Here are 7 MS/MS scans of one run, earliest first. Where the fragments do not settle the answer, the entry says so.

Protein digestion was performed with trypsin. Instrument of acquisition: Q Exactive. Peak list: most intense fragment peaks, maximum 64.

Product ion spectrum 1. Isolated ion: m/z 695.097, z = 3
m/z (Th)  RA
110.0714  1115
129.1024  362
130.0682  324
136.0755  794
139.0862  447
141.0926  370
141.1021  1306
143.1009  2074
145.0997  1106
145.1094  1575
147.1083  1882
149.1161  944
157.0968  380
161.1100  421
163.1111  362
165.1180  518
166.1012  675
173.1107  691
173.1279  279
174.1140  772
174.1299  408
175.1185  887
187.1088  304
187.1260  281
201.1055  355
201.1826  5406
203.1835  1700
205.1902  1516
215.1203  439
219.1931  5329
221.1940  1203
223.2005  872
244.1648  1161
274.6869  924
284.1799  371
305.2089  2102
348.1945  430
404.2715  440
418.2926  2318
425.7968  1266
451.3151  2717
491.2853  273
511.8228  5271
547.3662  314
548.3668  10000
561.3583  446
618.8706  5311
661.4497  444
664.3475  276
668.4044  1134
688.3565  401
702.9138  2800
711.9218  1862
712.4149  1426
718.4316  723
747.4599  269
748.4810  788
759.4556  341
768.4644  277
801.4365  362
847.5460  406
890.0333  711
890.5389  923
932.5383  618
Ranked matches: not identified

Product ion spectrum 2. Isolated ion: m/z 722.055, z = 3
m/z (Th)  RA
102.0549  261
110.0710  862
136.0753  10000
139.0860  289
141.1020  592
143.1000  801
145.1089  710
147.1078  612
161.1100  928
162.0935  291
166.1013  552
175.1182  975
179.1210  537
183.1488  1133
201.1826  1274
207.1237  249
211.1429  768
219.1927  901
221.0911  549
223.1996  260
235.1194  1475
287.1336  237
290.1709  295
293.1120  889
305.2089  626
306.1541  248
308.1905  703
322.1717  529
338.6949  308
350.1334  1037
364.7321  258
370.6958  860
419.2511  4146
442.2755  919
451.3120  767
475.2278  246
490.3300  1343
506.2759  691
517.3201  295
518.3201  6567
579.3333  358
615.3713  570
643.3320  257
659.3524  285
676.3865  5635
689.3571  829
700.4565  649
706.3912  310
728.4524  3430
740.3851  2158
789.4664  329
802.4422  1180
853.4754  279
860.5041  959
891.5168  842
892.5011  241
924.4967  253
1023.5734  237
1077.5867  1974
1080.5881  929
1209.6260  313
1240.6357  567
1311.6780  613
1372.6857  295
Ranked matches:
- [iTRAQ8plex]-NVPIYEGYALPHAIM[Oxidation]R [0.95]
Explained intensity: 80%
Backbone bonds with an ion: 12 of 15
Order not fixed by the main ion series: E6-G7, A13-M15
Explained peaks: 175.12 y1; 506.28 y4; 643.33 y5; 322.17 y5^2+; 740.39 y6; 370.70 y6^2+; 853.48 y7; 924.50 y8; 419.25 b1; 518.32 b2; 615.37 b3; 728.45 b4; 891.52 b5; 1077.59 b7; 1240.64 b8; 1311.68 b9; 442.28 y4-64; 579.33 y5-64; 290.17 y5-64^2+; 676.39 y6-64; 338.69 y6-64^2+; 789.47 y7-64; 860.50 y8-64; 1023.57 y9-64; 1080.59 y10-64; 1209.63 y11-64; 1372.69 y12-64; 490.33 a2; 183.15 internal-PI-28; 207.12 internal-PH-28; 211.14 internal-PI; 221.09 internal-GY; 235.12 internal-PH; 293.11 internal-YE; 306.15 internal-PHA; 350.13 internal-YEG; 102.05 E immonium; 110.07 H immonium; 136.08 Y immonium; 305.21 tag ion

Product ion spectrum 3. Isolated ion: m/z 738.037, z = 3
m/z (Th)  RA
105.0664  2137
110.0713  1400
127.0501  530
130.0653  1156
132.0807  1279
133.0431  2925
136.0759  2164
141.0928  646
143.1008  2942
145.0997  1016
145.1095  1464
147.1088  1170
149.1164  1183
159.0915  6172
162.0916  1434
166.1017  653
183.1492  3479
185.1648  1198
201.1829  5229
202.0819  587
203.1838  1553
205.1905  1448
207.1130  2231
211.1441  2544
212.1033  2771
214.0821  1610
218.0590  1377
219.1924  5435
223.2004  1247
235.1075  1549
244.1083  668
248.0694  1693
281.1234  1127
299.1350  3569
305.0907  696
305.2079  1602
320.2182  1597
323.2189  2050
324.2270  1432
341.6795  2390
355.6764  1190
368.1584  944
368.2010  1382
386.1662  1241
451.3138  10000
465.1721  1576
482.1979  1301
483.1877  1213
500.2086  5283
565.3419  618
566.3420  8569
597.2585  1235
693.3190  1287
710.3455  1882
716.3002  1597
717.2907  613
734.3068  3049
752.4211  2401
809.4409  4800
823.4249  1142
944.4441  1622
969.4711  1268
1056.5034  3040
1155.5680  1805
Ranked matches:
- FSPNSSNPIIVSC[Carbamidomethyl]GWDK[iTRAQ8plex] [0.99]
Explained intensity: 49%
Backbone bonds with an ion: 10 of 16
Order not fixed by the main ion series: F1-S2, P3-N7, P8-I9
Explained peaks: 451.31 y1; 566.34 y2; 752.42 y3; 809.44 y4; 969.47 y5; 1056.50 y6; 1155.57 y7; 235.11 b2; 734.31 b7; 944.44 b9; 368.20 y3-17^2+; 716.30 b7-18; 207.11 a2; 281.12 internal-SPN-18; 299.14 internal-SPN; 305.09 internal-SC[Carbamidomethyl]G; 324.23 internal-PII; 386.17 internal-SPNS; 500.21 internal-PNSSN; 597.26 internal-PNSSNP; 133.04 C(cam) immonium; 159.09 W immonium

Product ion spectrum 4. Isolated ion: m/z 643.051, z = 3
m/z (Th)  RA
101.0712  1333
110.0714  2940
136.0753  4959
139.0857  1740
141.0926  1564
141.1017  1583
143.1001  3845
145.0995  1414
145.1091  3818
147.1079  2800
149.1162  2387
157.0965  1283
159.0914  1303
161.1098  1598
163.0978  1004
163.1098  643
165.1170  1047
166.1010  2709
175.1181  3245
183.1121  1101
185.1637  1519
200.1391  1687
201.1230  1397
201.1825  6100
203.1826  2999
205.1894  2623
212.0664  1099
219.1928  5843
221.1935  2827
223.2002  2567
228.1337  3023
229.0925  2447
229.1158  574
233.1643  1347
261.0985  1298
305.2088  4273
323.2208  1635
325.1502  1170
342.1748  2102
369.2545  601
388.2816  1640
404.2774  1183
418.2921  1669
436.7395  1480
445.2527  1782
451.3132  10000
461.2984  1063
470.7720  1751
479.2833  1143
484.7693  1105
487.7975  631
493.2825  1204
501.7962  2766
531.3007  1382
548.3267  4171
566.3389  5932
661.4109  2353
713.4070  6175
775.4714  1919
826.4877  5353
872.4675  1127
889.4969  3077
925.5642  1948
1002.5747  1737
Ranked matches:
- DK[iTRAQ8plex]LNNLVLFDK[iTRAQ8plex] [0.99]
Explained intensity: 37%
Backbone bonds with an ion: 8 of 10
Order not fixed by the main ion series: D1-K2
Explained peaks: 451.31 y1; 566.34 y2; 713.41 y3; 826.49 y4; 925.56 y5; 548.33 b2; 661.41 b3; 889.50 b5; 445.25 b5^2+; 1002.57 b6; 501.80 b6^2+; 531.30 b2-17; 872.47 b5-17; 436.74 b5-17^2+; 493.28 b6-17^2+; 342.17 internal-LNN; 305.21 tag ion

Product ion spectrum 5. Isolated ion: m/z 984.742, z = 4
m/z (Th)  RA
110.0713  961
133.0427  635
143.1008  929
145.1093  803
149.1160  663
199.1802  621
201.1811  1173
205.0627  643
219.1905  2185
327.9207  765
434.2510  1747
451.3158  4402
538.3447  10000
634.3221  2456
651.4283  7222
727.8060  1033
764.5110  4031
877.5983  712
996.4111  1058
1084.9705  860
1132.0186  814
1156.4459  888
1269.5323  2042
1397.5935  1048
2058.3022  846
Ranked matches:
- [iTRAQ8plex]-EAESC[Carbamidomethyl]DC[Carbamidomethyl]LQGFQLTHSLGGGTGSGM[Oxidation]GTLLISK[iTRAQ8plex] [0.50]
- [iTRAQ8plex]-EAESC[Carbamidomethyl]DC[Carbamidomethyl]LQGFQLTHSLGGGTGSGM[Oxidation]GTLLLSK[iTRAQ8plex] [0.25]
- [iTRAQ8plex]-EAESC[Carbamidomethyl]DC[Carbamidomethyl]LQGFQLTH[Oxidation]SLGGGTGSGMGTLLISK[iTRAQ8plex] [0.15]
Explained peaks for the leading candidate: 451.32 y1; 538.34 y2; 651.43 y3; 764.51 y4; 877.60 y5; 434.25 b1; 634.32 b3; 996.41 b6; 1156.45 b7; 1269.53 b8; 1397.59 b9; 1132.02 b17-18^2+; 205.06 internal-GM[Oxidation]; 110.07 H immonium; 133.04 C(cam) immonium

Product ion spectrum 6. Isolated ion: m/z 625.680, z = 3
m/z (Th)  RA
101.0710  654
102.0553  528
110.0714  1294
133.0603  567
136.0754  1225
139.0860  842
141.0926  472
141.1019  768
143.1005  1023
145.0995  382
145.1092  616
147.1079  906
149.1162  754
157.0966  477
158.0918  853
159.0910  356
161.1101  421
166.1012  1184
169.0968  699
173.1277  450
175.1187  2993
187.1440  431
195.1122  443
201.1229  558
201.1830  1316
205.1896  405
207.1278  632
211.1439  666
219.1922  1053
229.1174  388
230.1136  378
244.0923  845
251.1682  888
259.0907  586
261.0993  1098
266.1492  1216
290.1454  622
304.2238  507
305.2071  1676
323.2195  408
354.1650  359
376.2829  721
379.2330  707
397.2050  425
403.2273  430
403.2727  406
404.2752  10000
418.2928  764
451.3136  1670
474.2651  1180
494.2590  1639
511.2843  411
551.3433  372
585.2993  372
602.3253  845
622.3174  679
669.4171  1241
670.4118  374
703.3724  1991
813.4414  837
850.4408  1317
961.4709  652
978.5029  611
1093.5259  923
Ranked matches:
- [iTRAQ8plex]-VPPAIN[Deamidated]QFTQALDR [0.98]
Explained intensity: 40%
Backbone bonds with an ion: 10 of 13
Order not fixed by the main ion series: V1-A4
Explained peaks: 175.12 y1; 290.15 y2; 403.23 y3; 474.27 y4; 602.33 y5; 703.37 y6; 850.44 y7; 978.50 y8; 1093.53 y9; 669.42 b4; 158.09 y1-17; 585.30 y5-17; 961.47 y8-17; 376.28 a1; 141.10 internal-PA-28; 169.10 internal-PA; 195.11 internal-PP; 201.12 internal-IN[Deamidated]-28; 229.12 internal-IN[Deamidated]; 230.11 internal-TQ; 244.09 internal-N[Deamidated]Q; 266.15 internal-PPA; 379.23 internal-PPAI; 397.21 internal-PAIN[Deamidated]; 494.26 internal-PPAIN[Deamidated]; 622.32 internal-PPAIN[Deamidated]Q; 101.07 Q immonium

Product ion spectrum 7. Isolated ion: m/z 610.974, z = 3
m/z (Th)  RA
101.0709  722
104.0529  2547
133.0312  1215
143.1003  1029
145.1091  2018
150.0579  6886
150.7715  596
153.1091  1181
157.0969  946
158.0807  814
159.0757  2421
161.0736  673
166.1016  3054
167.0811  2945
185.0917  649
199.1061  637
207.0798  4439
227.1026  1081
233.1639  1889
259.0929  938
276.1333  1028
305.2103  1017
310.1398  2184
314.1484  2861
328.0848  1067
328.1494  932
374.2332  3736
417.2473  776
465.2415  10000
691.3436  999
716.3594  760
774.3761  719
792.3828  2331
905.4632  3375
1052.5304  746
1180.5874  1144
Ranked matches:
- [iTRAQ8plex]-C[Carbamidomethyl]PETLFQPSFIGM [0.50]
- [iTRAQ8plex]-C[Carbamidomethyl]PETLFQPSFLGM [0.50]
The I/L forms fit the peaks equally well.
Explained peaks for the leading candidate: 150.06 y1; 207.08 y2; 465.24 b1; 691.34 b3; 792.38 b4; 905.46 b5; 1052.53 b6; 1180.59 b7; 774.38 b4-18; 157.10 internal-PS-28; 167.08 internal-PS-18; 185.09 internal-PS; 199.11 internal-PE-28; 227.10 internal-PE; 276.13 internal-FQ; 310.14 internal-PET-18; 328.15 internal-PET; 716.36 internal-PETLFQ; 101.07 Q immonium; 104.05 M immonium; 305.21 tag ion